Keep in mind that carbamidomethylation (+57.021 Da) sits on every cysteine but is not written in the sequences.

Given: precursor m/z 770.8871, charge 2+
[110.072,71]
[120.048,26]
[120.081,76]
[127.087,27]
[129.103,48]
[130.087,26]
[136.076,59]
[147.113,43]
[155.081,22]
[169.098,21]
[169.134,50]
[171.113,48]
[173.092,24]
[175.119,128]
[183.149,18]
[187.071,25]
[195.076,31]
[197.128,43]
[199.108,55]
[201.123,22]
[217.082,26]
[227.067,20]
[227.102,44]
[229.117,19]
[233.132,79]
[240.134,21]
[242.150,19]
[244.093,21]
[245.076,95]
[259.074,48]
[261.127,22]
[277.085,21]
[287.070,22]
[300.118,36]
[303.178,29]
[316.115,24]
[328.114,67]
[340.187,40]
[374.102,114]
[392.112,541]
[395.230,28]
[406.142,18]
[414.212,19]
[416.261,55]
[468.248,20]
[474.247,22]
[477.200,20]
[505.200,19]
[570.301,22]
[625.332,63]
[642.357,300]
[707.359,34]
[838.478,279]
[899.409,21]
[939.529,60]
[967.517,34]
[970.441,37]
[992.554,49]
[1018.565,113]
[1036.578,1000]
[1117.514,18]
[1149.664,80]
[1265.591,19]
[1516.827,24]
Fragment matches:
* 169.134 = internal-PV-CO
* 171.113 = internal-PT-CO
* 175.119 = y1
* 197.128 = internal-PV
* 199.108 = internal-PT
* 217.082 = a2
* 227.067 = b2-H2O
* 227.102 = internal-PE
* 233.132 = internal-M(ox)L-CO
* 242.150 = internal-IQ
* 245.076 = b2
* 259.074 = internal-EM(ox)-H2O
* 261.127 = internal-M(ox)L
* 277.085 = internal-EM(ox)
* 303.178 = y2
* 328.114 = b3-CH4SO
* 340.187 = internal-PEI
* 374.102 = b3-H2O
* 392.112 = b3
* 395.230 = internal-PTPV
* 416.261 = y3
* 468.248 = internal-PEIQ
* 477.200 = a4
* 505.200 = b4
* 625.332 = y5-NH3
* 642.357 = y5
* 838.478 = y7
* 899.409 = b8
* 939.529 = y8
* 1018.565 = y9-H2O
* 1036.578 = y9
* 1149.664 = y10
Top candidate: DEM(ox)LPTPVPEIQR [confident, 99%]
Mass error: -0.4 ppm
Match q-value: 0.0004
Precursor neutral mass: 1539.760 Da
Order taken from the database: D1-E2, P7-V8, P9-E10

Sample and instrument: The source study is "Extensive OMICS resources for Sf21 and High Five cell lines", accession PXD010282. The study's record names Spodoptera frugiperda and Trichoplusia ni. The sample: strain: Sf21; material: cells; extract: tryptic peptides, high pH reversed-phase prefractionated; method: MaxQuant Andromeda peak list, HCD FTMS. The digestion used trypsin. These are deconvoluted peaks, so an ion of higher charge, the precursor included, can appear at its 1+ m/z.